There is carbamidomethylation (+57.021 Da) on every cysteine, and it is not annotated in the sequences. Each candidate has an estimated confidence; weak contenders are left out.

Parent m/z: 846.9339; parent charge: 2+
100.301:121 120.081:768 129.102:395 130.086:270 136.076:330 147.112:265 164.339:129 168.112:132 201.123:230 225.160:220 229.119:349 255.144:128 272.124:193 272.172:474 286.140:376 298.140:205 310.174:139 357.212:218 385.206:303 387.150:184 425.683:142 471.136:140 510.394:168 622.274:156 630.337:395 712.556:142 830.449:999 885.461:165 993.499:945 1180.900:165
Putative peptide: LDGVDSLYSIVQMPR, probability 99%
Mods: none
Chemical formula: C74H121N19O24S
Share of listed intensity explained: 58%
Backbone bonds with an ion: 7 of 14
Source protein: Phosphoribosylaminoimidazole carboxylase (DASC09_013710, A0AAV5QH96)
Order not shown by the fragments: L1-D2, D5-L7, S9-I10, V11-M13, P14-R15
Marked peaks:
136.076 → Y immonium
201.123 → a2
229.119 → b2
255.144 → y2-NH3
272.124 → int. DGV
272.172 → y2
286.140 → b3
357.212 → a4
385.206 → b4
387.150 → int. DGVD
630.337 → y5
830.449 → y7
993.499 → y8

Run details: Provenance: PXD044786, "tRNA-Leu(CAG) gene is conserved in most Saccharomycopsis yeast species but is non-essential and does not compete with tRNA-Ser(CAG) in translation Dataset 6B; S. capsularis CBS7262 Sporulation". Biological source: Saccharomycopsis capsularis. Experimental condition: strain: CBS7262; material: cells; treatment: sporulation conditions; medium: YM agar; time: 24 days at 25°C. The digestion used trypsin. The instrument was Q Exactive. Fragment peaks have been charge-reduced to 1+ wherever their charge could be determined.